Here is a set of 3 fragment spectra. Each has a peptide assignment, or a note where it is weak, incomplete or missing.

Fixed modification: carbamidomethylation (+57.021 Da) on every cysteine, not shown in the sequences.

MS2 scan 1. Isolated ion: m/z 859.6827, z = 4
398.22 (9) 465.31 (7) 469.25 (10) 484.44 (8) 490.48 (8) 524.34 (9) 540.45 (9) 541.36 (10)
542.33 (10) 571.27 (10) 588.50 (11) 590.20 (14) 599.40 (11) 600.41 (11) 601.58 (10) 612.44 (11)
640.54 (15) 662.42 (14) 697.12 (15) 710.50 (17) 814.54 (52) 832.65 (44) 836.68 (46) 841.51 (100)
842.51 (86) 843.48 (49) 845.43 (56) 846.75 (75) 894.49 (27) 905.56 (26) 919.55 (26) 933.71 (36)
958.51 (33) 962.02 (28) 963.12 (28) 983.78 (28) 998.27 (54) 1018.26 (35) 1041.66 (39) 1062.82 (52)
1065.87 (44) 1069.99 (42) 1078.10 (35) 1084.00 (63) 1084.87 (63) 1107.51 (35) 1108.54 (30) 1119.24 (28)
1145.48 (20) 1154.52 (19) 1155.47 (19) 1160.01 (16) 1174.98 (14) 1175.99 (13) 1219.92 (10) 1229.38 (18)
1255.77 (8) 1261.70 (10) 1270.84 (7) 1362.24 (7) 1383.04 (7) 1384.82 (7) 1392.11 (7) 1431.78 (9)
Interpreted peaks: none made
Call: unassigned

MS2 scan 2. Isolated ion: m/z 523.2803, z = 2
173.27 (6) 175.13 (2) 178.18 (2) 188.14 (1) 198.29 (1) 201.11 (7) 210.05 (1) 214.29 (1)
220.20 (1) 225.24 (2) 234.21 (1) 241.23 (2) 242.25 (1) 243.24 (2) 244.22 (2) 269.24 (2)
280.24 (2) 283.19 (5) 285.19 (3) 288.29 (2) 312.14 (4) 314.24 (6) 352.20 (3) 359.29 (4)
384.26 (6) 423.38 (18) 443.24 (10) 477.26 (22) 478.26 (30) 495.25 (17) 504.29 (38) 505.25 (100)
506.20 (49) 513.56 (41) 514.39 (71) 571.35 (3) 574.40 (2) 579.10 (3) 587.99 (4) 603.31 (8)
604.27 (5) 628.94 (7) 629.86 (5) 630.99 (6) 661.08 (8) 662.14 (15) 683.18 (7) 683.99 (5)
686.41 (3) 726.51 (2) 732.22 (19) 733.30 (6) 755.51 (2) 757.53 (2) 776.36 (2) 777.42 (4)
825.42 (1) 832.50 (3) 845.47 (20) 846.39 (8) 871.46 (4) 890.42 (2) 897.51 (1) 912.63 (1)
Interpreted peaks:
173.27  a2
175.13  y1
201.11  b2
288.29  y2
314.24  b3
359.29  y3
423.38  y7++
443.24  b4
514.39  p-H2O++
603.31  y5
732.22  y6
733.30  y6 isotope
845.47  y7
846.39  y7 isotope
871.46  b8
Call: SLLEEDAIR (60%); or something else (40%)

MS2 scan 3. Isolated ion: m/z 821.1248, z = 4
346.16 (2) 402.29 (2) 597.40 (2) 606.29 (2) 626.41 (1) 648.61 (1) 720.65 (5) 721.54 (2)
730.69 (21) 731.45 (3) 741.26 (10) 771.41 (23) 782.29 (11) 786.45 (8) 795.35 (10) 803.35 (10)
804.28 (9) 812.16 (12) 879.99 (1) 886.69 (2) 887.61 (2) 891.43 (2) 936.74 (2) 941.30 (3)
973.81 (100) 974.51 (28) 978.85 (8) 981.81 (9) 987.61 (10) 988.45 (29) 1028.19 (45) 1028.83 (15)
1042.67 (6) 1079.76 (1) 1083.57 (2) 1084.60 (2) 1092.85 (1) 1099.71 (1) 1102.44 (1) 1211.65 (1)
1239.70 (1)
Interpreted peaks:
730.69  y20-H2O+++ or y20-NH3+++
803.35  a7
936.74  y25+++
973.81  y9 or y26-H2O+++
1028.83  y27+++
Call: TPFKDEIDEFANSPSEDKEESMEIHATGK (75%); or something else (25%)

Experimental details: Enzyme used for proteolysis: trypsin. The spectra were recorded on LTQ Orbitrap Velos. Fragment masses are of low resolution, good to about 0.5 m/z.